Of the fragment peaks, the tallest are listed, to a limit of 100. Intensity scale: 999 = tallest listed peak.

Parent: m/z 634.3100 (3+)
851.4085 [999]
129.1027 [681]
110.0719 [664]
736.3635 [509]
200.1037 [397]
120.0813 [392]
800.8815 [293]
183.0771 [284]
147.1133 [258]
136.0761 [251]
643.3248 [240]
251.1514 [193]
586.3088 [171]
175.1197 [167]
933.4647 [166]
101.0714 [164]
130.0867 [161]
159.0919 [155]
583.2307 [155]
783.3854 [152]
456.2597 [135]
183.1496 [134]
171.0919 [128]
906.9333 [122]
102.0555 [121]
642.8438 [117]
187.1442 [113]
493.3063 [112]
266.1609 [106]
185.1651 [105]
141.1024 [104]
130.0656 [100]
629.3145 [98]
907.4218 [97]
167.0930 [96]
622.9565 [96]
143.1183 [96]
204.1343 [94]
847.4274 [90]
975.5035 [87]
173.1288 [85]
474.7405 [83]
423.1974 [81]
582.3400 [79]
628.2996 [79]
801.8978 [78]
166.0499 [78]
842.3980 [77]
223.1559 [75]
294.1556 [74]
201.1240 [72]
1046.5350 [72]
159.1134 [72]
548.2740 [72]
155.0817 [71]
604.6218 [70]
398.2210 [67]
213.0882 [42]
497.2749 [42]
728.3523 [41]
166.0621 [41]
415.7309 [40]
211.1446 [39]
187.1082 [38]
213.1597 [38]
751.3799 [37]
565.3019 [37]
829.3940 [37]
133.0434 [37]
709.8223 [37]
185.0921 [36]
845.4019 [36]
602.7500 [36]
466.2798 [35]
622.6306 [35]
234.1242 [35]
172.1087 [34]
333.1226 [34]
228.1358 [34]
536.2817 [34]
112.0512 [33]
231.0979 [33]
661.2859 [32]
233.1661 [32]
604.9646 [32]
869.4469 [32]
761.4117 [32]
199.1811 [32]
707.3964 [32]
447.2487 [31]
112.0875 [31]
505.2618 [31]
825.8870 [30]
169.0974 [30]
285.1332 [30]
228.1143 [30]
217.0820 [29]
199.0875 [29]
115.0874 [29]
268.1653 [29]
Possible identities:
  AQTEWNTGTWRNPPSR (high, 90%)
Modified residues: none; Molecular formula: C82H121N27O26; Calculated mass: 1899.8976 Da; Error: +5.6 ppm; Matched intensity: 35%; Bond coverage: 7 of 15; From protein: Secretory carrier-associated membrane protein 4 (SCAMP4, Q969E2); Species: Homo sapiens; Measured neutral mass: 1899.908 Da
Explained peaks:
851.4085  y14++
736.3635  y12++
200.1037  b2
800.8815  y13++
183.0771  b2-NH3
643.3248  y11++
586.3088  y10++
175.1197  y1
101.0714  immonium Q
159.0919  immonium W
456.2597  y4
906.9333  y15-NH3++
102.0555  immonium E
628.2996  p-H2O+++
842.3980  y14-H2O++
172.1087  a2
112.0875  immonium R-NH3

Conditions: The specimen is from Homo sapiens. The sample: material: cells; extract: HLA class I bound peptides (immunoprecipitation); fraction: SCX fraction 3. Dissociation method: HCD.